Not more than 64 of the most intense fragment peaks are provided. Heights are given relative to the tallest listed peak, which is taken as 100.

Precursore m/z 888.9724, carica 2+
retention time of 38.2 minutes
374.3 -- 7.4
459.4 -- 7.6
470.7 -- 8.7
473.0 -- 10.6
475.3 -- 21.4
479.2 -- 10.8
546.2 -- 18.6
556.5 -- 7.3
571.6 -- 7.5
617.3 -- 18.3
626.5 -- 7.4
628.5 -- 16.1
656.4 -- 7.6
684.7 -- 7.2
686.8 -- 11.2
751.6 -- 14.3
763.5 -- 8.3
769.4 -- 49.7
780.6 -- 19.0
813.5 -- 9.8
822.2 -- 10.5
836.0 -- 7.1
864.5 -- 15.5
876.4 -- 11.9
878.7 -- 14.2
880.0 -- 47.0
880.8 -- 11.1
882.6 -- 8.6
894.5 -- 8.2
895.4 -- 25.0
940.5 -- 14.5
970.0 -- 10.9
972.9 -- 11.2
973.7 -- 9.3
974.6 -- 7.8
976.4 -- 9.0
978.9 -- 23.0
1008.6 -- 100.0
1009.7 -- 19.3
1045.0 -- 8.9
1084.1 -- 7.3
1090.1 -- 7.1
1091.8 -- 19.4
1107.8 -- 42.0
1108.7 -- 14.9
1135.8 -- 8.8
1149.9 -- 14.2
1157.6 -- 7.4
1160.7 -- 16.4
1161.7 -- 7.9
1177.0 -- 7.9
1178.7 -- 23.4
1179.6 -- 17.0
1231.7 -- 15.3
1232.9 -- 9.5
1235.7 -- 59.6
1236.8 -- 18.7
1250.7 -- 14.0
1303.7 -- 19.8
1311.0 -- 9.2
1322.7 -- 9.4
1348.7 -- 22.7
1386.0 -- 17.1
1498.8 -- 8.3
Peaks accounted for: y3 +LNK (374.3); y4 +T (475.3); y5 +A (546.2); y6 +A (617.3); y7 +Y (780.6); y8 +D (895.4); y9 +L (1008.6); y10 +V (1107.8); y11 +A (1178.7); y12 +G (1235.7); y13 +L (1348.7); b8 (769.4); b9 +L (882.6); b11 +DY (1160.7); b12 +A (1231.7); b9-H2O (864.5); b15-H2O (1498.8); prec-H2O++ (880.0); y9 M+1 (1009.7); y10 M+1 (1108.7); y11 M+1 (1179.6); y12 M+1 (1236.8)
Leading candidate: LADELGAVLDYAATLNK
Reliability: near certain
PTMs: none
Calculated monoisotopic mass: 1775.9305 Da
Matched intensity: 57%
Bonds covered: 11 of 16
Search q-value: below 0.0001

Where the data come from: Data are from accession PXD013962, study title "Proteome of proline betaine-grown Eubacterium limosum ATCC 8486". The sample was taken from Eubacterium limosum. The study asks which enzymes let the human gut acetogen Eubacterium limosum demethylate proline betaine to N-methyl proline. Cells grown on defined medium with proline betaine were profiled by proteomics, and the proteomes were compared with lactate-grown cells to find the proline betaine:tetrahydrofolate methyltransferase system. Protein cleavage by trypsin. The data come from Orbitrap Fusion. Low-resolution MS/MS; allow 0.5 m/z on fragment masses.